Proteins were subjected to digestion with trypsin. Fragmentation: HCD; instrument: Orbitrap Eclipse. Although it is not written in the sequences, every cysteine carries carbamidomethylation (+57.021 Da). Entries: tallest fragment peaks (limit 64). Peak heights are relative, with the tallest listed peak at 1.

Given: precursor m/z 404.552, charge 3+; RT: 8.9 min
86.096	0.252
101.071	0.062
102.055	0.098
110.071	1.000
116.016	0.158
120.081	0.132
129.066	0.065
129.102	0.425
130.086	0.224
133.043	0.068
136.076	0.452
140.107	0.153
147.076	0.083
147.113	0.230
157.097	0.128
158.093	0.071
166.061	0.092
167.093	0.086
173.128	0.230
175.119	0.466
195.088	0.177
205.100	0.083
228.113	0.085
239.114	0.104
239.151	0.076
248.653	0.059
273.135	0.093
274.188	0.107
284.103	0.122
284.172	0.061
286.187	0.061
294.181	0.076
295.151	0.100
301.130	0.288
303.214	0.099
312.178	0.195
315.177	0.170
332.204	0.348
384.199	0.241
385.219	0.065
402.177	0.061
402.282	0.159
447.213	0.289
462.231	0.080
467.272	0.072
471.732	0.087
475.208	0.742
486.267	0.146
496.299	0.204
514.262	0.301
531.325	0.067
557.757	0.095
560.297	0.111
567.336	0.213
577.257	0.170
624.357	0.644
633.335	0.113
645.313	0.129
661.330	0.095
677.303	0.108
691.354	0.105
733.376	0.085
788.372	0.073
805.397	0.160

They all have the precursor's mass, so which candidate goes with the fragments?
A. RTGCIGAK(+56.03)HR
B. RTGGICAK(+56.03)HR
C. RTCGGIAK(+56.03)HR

Option: A; peptide: RTGCIGAK(+56.03)HR. b and y ions matched to peaks: 11 for A, 9 for B and 8 for C.

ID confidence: probable, 90%
Annotation: y1 +R = 175.119 | y2 +H = 312.178 | y3 +K(+56.03) = 496.299 | y3++ = 248.653 | y4 +A = 567.336 | y4++ = 284.172 | y5 +G = 624.357 | b3 +RTG = 315.177 | b3++ = 158.093 | b4 +C = 475.208 | b6 +IG = 645.313 | y2-NH3 = 295.151 | a4 = 447.213 | internal CIGA = 402.177 | immonium L/I = 86.096 | immonium H = 110.071 | immonium C(cam) = 133.043